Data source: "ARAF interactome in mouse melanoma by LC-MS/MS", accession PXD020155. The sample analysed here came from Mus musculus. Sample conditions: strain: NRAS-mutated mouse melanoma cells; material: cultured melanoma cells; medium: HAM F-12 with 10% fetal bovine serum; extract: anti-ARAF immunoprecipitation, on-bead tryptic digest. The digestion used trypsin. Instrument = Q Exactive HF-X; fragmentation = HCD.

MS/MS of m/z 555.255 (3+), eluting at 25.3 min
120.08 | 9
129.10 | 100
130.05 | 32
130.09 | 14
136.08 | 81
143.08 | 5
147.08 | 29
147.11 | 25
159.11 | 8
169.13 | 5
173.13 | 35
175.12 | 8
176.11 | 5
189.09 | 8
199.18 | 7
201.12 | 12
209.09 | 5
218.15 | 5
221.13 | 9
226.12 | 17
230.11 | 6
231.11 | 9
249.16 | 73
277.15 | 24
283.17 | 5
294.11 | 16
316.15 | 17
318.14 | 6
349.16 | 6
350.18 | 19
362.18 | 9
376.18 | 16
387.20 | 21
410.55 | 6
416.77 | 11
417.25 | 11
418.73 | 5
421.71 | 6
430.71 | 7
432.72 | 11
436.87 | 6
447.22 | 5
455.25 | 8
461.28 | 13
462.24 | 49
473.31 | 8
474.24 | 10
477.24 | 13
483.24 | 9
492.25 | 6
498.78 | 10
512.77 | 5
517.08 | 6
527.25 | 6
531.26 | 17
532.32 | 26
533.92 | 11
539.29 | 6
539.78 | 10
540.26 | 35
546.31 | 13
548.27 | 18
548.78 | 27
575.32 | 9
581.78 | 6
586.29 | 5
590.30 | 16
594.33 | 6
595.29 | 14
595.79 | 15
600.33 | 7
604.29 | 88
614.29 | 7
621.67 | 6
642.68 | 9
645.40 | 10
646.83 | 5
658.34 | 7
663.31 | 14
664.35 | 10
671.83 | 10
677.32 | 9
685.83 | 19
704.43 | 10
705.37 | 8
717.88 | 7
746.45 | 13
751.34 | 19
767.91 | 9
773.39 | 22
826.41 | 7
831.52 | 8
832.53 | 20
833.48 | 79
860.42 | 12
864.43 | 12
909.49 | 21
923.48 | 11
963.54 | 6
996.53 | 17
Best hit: EERQAHLTNQYM[Oxidation]Q
Chance of being right: 99%
Could also be: none in contention
Molecular formula: C68H106N22O25S
Calculated mass: 1662.7420 Da
Intensity explained: 30%
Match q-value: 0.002
Source protein: Polyadenylate-binding protein 1 (Pabpc1, P29341)
Protein positions: 372-384
Cleavage: one end was not made by the enzyme
Assigned peaks: 147.08 [y1], 294.11 [y2], 614.29 [b5], 751.34 [b6], 376.18 [b6++], 864.43 [b7], 432.72 [b7++], 483.24 [b8++], 540.26 [b9++], 604.29 [b10++], 685.83 [b11++], 130.05 [y1-NH3], 230.11 [y2-CH4SO], 474.24 [b8-H2O++], 531.26 [b9-H2O++], 595.29 [b10-H2O++], 677.32 [b11-NH3++], 387.20 [a3], 586.29 [a5], 533.92 [precursor-CH4SO+++], 136.08 [immonium Y]